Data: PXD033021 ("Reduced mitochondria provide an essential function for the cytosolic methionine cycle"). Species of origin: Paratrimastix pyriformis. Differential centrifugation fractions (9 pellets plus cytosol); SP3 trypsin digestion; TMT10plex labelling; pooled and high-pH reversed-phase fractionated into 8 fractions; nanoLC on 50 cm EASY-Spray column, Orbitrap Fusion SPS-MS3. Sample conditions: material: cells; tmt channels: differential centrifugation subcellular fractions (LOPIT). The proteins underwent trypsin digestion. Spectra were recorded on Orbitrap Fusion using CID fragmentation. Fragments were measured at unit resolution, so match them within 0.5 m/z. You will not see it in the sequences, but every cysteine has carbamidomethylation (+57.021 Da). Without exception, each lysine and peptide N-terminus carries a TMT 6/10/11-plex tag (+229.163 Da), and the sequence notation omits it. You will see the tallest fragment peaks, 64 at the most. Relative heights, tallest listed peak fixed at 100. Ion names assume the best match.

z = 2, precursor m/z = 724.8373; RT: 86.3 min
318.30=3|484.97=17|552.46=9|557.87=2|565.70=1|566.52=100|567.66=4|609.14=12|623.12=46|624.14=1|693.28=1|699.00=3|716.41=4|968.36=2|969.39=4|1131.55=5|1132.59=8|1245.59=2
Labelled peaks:
566.52	b7(2+)
623.12	b8(2+)
484.97	b6(2+)
609.14	y4
1131.55	b7
318.30	y2
693.28	b4-H2O
First choice: HNDDEQYIW 95%
Formula: C62[13C]4H90N15[15N]O21
Calculated monoisotopic mass: 1447.6571 Da
Precursor error: +2.0 ppm
Intensity explained: 82%
Bond coverage: 4 of 8
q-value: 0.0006
Observed mass: 1447.660 Da
Cleavage: one end was not made by the enzyme
Order not shown by the fragments: H1-E5